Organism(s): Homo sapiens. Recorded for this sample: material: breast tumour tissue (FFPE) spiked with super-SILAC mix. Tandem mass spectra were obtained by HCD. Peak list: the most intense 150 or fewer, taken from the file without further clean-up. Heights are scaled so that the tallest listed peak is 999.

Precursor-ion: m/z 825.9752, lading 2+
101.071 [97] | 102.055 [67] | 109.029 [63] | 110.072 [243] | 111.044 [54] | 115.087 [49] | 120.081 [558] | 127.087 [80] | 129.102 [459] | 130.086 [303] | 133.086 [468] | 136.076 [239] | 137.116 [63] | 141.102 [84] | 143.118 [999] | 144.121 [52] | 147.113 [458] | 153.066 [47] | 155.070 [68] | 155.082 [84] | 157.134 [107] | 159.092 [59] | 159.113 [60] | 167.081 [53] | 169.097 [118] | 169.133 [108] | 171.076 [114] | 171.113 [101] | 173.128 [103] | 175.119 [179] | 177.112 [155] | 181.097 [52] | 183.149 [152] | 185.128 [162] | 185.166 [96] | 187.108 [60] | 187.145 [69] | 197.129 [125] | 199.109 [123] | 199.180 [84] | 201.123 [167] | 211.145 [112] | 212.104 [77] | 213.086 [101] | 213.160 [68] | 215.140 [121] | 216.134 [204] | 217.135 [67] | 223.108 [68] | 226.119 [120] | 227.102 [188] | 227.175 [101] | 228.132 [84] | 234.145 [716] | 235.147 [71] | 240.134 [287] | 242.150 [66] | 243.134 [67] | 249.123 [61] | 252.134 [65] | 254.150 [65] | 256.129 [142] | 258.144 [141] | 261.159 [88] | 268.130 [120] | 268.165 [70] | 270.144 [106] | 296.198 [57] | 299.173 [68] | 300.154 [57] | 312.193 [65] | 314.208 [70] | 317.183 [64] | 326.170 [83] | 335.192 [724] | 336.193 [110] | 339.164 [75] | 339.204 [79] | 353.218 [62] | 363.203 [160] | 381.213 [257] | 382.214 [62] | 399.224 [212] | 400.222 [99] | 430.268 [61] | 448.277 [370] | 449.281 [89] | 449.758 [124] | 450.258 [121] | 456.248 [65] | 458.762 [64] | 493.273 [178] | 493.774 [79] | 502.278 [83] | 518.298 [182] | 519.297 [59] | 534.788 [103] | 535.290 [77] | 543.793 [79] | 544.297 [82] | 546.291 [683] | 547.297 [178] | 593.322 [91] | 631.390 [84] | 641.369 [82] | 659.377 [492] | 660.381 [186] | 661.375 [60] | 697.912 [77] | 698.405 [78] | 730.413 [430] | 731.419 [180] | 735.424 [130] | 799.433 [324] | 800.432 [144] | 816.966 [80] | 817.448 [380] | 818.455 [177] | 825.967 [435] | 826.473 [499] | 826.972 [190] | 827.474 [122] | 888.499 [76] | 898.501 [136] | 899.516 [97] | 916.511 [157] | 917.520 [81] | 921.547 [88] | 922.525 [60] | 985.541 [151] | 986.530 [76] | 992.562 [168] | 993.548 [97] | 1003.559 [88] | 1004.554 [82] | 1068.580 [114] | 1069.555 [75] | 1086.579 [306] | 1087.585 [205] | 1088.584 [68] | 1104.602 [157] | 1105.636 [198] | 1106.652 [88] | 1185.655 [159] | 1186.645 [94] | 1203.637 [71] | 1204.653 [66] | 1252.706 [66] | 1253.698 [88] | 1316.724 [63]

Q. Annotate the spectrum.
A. 147.113 is y1 +K, 234.145 is y2 +S, 335.192 is y3 +T, 448.277 is y4 +L, 735.424 is y7 +STV, 992.562 is y10 +ASV, 1105.636 is y11 +L, 1252.706 is y12 +F, 399.224 is b3 +[Acetyl]-LDK, 546.291 is b4 +F, 659.377 is b5 +L, 730.413 is b6 +A, 817.448 is b7 +S, 916.511 is b8 +V, 458.762 is b8 2+, 502.278 is b9 2+ +S, 1104.602 is b10 +T, 129.102 is y1-H2O, 130.086 is y1-NH3, 216.134 is y2-H2O, 317.183 is y3-H2O, 430.268 is y4-H2O, 381.213 is b3-H2O, 641.369 is b5-H2O, 799.433 is b7-H2O, 400.222 is b7-H2O 2+, 898.501 is b8-H2O, 449.758 is b8-H2O 2+, 985.541 is b9-H2O, 986.530 is b9-NH3, 493.273 is b9-H2O 2+, 1086.579 is b10-H2O, 543.793 is b10-H2O 2+, 1185.655 is b11-H2O, 593.322 is b11-H2O 2+, 243.134 is a2, 518.298 is a4, 816.966 is p-H2O 2+, 825.967 is p 2+, 157.134 is int LA-CO, 159.113 is int SV-CO, 169.097 is int SV-H2O, 173.128 is int TV-CO, 185.128 is int LA, 185.166 is int VL-CO, 187.108 is int SV, 187.145 is int LT-CO, 197.129 is int LT-H2O, 201.123 is int TV, 213.160 is int VL, 215.140 is int LT, 240.134 is int ASV-H2O, 258.144 is int ASV, 261.159 is int FL, 296.198 is int TVL-H2O, 314.208 is int TVL, 120.081 is imm. F, 217.135 is y2-H2O isotope, 235.147 is y2 isotope, 336.193 is y3 isotope, 382.214 is b3-H2O isotope, 449.281 is y4 isotope, 450.258 is b8-H2O 2+ isotope, 493.774 is b9-H2O 2+ isotope, 519.297 is a4 isotope, 544.297 is b10-H2O 2+ isotope, 547.297 is b4 isotope, 660.381 is b5 isotope, 731.419 is b6 isotope, 800.432 is b7-H2O isotope, 818.455 is b7 isotope, 826.473 is p 2+ isotope, 826.972 is p 2+ 2nd isotope, 827.474 is p 2+ 3rd isotope, 917.520 is b8 isotope, 1087.585 is b10-H2O isotope, 1088.584 is b10-H2O 2nd isotope

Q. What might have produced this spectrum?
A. [Acetyl]-LDKFLASVSTVLTSK
Confidence: 99%
Lower-ranked matches: -